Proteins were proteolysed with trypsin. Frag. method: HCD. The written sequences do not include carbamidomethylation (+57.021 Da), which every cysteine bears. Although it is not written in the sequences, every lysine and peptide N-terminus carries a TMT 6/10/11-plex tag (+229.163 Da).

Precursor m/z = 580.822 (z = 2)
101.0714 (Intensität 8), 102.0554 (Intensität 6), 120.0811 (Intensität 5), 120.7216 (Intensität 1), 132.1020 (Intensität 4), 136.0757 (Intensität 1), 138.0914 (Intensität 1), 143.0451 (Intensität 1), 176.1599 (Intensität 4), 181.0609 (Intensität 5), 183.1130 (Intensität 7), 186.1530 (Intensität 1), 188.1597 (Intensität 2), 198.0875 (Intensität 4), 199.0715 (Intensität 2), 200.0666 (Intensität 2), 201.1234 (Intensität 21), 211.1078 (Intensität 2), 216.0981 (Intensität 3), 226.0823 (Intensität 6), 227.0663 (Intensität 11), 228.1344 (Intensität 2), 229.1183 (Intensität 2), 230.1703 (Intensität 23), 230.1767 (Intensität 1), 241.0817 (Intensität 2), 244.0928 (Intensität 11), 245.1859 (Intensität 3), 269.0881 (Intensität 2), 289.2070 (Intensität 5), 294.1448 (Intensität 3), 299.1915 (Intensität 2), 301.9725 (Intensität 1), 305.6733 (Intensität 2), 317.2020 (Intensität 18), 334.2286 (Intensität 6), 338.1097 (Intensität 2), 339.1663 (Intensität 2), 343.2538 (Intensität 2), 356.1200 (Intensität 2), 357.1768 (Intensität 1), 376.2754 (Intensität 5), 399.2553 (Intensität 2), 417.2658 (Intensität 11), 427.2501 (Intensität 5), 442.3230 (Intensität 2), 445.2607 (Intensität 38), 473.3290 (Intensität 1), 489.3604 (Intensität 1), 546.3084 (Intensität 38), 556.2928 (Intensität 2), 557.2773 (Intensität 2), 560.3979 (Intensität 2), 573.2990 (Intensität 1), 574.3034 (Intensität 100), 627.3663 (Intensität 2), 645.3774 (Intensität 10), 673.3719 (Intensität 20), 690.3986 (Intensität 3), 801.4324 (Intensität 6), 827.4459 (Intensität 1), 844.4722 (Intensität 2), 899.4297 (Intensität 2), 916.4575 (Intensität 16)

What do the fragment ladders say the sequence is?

Precursor m/z 580.822, charge 2+, neutral mass 1159.629 Da.

Start at 1.007 (a proton) and follow the b series from the N-terminus:
b1 317.2020: +316.1947 = S with the terminal +229.16
b2 445.2607: +128.0587 = Q
b3 574.3034: +129.0427 = E
b4 673.3719: +99.0685 = V
b5 801.4324: +128.0605 = Q
b6 916.4575: +115.0251 = D
Delta (MH+ - H2O - last b): 226.17 = perhaps L/I + L/I

So far the sequence reads SQEVQD[226.17 Da], with masses in place of the unread parts.

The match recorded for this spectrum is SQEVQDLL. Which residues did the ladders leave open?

226.17 Da is LL, whose residues add up to 226.168.
Peptide mass: 1159.629 Da (calculated).

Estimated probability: 99%
Peak identities: immonium Q 101.0714 | immonium E 102.0554 | y1 132.1020 | internal EV-CO 201.1234 | internal EV-H2O 211.1078 | internal QD-CO 216.0981 | internal VQ 228.1344 | internal EV 229.1183 | tag ion 230.1703 | internal QD 244.0928 | y2 245.1859 | a1 289.2070 | b1 317.2020 | internal QEV-H2O 339.1663 | internal QEV 357.1768 | a2 417.2658 | b2-H2O 427.2501 | b2 445.2607 | a3 546.3084 | b3-H2O 556.2928 | b3-NH3 557.2773 | b3 574.3034 | a4 645.3774 | b4 673.3719 | b5 801.4324 | b6-NH3 899.4297 | b6 916.4575